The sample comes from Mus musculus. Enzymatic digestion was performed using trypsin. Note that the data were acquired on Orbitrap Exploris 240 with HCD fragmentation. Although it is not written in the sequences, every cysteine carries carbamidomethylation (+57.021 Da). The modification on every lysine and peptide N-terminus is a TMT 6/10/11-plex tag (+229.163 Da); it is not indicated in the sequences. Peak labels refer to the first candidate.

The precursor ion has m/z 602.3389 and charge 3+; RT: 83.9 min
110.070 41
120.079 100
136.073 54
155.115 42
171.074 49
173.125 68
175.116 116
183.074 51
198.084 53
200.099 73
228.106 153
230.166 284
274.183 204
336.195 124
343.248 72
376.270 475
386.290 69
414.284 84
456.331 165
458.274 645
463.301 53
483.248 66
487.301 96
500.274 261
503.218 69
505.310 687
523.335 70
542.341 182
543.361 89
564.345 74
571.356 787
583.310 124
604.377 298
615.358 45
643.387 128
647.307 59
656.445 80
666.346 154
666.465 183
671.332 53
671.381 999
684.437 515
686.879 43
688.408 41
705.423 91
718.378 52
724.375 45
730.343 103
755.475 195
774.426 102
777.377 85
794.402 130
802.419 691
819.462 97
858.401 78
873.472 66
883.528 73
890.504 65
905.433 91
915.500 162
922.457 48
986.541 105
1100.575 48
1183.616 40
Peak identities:
376.27 y1 +K
505.31 y2 +E
604.38 y3 +V
705.42 y4 +T
819.46 y5 +N
890.50 y6 +A
414.28 b2 +AL
542.34 b3 +Q
671.38 b4 +E
802.42 b5 +M
915.50 b6 +L
986.54 b7 +A
1100.58 b8 +N
487.30 y2-H2O
873.47 y6-NH3
1183.62 b9-H2O
386.29 a2
643.39 a4
774.43 a5
230.17 intact tag
Putative peptide: ALQEMLANTVEK
Reliability: confident, 99%
Chemical formula: C73[13C]8H139N17[15N]2O24S; Monoisotopic mass: 1804.0170 Da; Matched intensity: 46%; From protein: Ryanodine receptor 2 (Ryr2, E9Q401); Residues: 77-88; Residues the ladder does not order: A1-L2